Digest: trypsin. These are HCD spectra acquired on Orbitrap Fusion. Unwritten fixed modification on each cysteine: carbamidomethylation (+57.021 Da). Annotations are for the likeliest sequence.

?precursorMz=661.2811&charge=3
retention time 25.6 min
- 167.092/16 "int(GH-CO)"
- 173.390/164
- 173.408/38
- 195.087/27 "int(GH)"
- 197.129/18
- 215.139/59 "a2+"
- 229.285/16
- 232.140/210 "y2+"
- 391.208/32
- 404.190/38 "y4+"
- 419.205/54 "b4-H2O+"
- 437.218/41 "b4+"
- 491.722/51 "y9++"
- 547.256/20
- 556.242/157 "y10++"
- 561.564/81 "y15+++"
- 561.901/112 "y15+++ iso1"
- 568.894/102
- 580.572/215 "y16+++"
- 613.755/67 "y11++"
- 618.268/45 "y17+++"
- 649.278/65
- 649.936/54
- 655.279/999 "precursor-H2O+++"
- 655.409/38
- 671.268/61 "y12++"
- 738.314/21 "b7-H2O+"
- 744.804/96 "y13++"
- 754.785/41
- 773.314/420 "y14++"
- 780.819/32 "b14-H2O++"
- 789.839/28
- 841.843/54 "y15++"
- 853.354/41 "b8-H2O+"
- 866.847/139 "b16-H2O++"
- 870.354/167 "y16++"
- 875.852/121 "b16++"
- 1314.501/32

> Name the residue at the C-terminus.
Arginine (R).

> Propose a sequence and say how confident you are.
EIGHGFDDEGSRYDGDGR, probability 99%